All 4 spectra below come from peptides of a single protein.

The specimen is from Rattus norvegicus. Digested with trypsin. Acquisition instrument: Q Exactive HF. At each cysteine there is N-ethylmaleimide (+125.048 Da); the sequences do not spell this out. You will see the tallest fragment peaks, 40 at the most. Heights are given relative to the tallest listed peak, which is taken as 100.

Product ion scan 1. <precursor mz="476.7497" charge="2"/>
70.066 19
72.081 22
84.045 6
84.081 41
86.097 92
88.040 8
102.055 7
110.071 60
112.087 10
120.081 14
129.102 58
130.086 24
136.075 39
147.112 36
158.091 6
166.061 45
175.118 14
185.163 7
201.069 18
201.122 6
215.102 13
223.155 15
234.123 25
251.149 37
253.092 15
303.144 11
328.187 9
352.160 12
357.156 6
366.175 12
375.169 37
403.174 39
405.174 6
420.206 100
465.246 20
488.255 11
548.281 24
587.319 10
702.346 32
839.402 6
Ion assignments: 147.112: y1 +K, 375.169: y2 +C, 488.255: y3 +L, 587.319: y4 +V, 702.346: y5 +D, 839.402: y6 +H, 420.206: y6²⁺, 251.149: b2 +IH, 366.175: b3 +D, 465.246: b4 +V, 129.102: y1-H2O, 130.086: y1-NH3, 357.156: y2-H2O, 223.155: a2, 215.102: DV internal, 253.092: HD internal, 328.187: DVL internal, 352.160: HDV internal, 72.081: V immonium, 84.081: K-NH3 immonium, 86.097: L/I immonium, 88.040: D immonium, 110.071: H immonium
Shortlist:
#1 IHDVLCK (prob. 99%)

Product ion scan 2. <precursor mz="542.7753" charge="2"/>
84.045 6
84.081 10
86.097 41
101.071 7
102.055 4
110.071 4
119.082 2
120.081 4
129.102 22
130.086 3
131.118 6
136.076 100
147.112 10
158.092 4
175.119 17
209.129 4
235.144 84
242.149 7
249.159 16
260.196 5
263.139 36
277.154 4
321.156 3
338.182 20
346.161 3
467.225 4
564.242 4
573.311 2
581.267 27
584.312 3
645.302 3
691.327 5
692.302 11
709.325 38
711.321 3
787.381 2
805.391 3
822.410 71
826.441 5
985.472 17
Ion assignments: 175.119: y1 +R, 338.182: y2 +Y, 467.225: y3 +E, 581.267: y4 +N, 709.325: y5 +Q, 822.410: y6 +L, 985.472: y7 +Y, 263.139: b2 +VY, 158.092: y1-NH3, 321.156: y2-NH3, 564.242: y4-NH3, 692.302: y5-NH3, 346.161: y5-H2O²⁺, 235.144: a2, 242.149: LQ internal, 249.159: YL-CO internal, 277.154: YL internal, 84.045: E-H2O immonium, 86.097: L/I immonium, 101.071: Q immonium, 102.055: E immonium, 136.076: Y immonium
Shortlist:
#1 VYLQNEYR (prob. 99%)

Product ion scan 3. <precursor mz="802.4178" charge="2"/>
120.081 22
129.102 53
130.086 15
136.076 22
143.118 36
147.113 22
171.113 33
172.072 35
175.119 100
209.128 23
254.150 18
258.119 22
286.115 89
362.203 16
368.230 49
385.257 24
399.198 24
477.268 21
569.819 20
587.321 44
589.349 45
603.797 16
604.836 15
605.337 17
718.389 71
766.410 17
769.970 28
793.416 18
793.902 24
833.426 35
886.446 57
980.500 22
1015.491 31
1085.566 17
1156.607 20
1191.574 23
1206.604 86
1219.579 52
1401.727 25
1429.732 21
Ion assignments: 175.119: y1 +R, 385.257: y3 +PI, 589.349: y5 +GF, 718.389: y6 +E, 833.426: y7 +D, 587.321: y10²⁺ +ALR, 171.113: b2 +AV, 886.446: b8, 1015.491: b9 +E, 1219.579: b11 +GF, 1429.732: b13 +PI, 368.230: y3-NH3, 1085.566: y9-NH3, 1156.607: y10-NH3, 143.118: a2, 1401.727: a13, 793.416: precursor-H2O²⁺, 793.902: precursor-NH3²⁺, 120.081: F immonium
Shortlist:
#1 AVMEALRDEGFPIR (prob. 99%)

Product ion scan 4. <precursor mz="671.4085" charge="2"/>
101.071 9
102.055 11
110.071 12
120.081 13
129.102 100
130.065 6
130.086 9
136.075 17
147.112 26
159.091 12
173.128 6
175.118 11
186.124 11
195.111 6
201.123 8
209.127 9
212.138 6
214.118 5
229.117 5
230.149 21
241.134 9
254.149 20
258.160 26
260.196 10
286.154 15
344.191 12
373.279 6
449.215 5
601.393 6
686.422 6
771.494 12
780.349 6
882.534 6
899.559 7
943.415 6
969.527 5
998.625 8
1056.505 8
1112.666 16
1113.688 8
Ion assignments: 147.112: y1 +K, 260.196: y2 +L, 373.279: y3 +I, 601.393: y5 +ID, 771.494: y7 +GI, 899.559: y8 +Q, 998.625: y9 +V, 1112.666: y10 +N, 230.149: b2 +TK, 344.191: b3 +N, 969.527: b9, 129.102: y1-H2O, 130.086: y1-NH3, 882.534: y8-NH3, 212.138: b2-H2O, 101.071: Q immonium
Shortlist:
#1 TKNVQGIIDILK (prob. 99%)
Probably co-isolated: WVIYTTEMNGK [z=2] - 286.154: b2, 449.215: y4, 780.349: y7, 943.415: y8, 1056.505: y9

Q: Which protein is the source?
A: Leucine-rich PPR motif-containing protein, mitochondrial (Lrpprc, Q5SGE0).

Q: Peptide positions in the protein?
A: VYLQNEYR (170-177), AVMEALRDEGFPIR (424-437), TKNVQGIIDILK (451-462), IHDVLCK (857-863).

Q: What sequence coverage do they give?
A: Covered residues: 41/1392 (3%).